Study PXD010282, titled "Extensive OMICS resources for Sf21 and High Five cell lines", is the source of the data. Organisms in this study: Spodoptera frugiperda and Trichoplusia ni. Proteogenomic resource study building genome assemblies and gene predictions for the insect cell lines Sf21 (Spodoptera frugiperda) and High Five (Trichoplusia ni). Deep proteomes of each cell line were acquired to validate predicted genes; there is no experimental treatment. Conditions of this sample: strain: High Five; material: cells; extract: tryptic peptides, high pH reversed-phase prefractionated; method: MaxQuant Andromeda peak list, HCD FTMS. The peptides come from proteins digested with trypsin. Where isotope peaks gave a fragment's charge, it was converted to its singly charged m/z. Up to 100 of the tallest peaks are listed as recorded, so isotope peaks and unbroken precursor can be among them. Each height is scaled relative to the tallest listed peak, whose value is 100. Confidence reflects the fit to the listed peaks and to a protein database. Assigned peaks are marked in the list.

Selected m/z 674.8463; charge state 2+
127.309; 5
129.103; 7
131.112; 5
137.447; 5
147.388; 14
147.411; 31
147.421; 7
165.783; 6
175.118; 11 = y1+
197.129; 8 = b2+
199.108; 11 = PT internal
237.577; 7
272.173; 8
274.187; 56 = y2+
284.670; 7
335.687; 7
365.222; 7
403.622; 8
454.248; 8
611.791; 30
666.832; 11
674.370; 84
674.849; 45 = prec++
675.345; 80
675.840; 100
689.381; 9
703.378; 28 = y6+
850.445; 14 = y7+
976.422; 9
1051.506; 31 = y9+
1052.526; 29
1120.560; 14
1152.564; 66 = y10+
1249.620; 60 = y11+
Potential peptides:
#1 VPTSNFTVNDVR (secure)
Formula: C58H93N17O20; Calculated monoisotopic mass: 1347.6783 Da; Error: -0.2 ppm; Matched intensity: 40%; Bonds covered: 7 of 11; Precursor neutral mass: 1347.678 Da